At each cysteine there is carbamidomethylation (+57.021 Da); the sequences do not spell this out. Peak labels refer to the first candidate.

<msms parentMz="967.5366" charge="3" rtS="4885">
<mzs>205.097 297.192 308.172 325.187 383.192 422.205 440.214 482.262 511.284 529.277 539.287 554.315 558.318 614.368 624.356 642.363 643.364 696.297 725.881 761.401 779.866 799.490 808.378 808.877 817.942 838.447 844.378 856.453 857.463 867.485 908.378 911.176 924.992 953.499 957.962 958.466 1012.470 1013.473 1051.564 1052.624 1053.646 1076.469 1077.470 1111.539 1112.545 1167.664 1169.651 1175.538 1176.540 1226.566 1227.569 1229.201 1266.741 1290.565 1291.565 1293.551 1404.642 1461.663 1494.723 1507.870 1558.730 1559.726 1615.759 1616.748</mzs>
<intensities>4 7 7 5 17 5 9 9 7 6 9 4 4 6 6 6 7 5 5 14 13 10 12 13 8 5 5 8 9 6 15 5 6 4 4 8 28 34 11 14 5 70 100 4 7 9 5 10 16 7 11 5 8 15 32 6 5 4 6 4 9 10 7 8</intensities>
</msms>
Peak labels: 308.172 -> b3, 558.318 -> b5, 725.881 -> b14^2, 761.401 -> b15^2, 799.490 -> y7, 817.942 -> b16^2, 867.485 -> b17^2, 924.992 -> b18^2, 953.499 -> b19^2, 1051.564 -> b21^2, 1052.624 -> y10, 1167.664 -> y11, 1169.651 -> b11, 1266.741 -> y12, 1507.870 -> y15
Interpretation: AVHHLQLAALDSHGAIVDGPVPITIEVK
Chance of being right: 0.90
Mods: none; Theoretical neutral mass: 2899.5920 Da; Precursor mass error: -1.4 ppm; Backbone bonds with an ion: 11 of 27; Protein's organism: Mus musculus; Order not fixed by the main ion series: A1-H3, H4-L5, Q6-D11, S12-H13, P20-V21, P22-K28
Probably mixed in: GFIGPGIDVPAPDM[+15.9949]STGER, 2+, precursor 966.46. Ions: 205.097 -> b2, 529.277 -> b6, 642.363 -> b7, 696.297 -> y6, 856.453 -> b9, 908.378 -> y8, 1076.469 -> y10, 1175.538 -> y11, 1290.565 -> y12

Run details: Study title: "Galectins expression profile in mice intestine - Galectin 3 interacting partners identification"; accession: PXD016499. Species: Mus musculus. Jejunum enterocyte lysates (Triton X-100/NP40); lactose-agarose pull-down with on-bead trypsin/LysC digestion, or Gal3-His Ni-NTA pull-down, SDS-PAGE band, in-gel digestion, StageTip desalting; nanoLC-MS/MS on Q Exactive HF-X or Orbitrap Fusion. Experimental condition: strain: C57BL/6; material: jejunum enterocytes. The peptides result from digestion with trypsin. Ion dissociation was performed by HCD.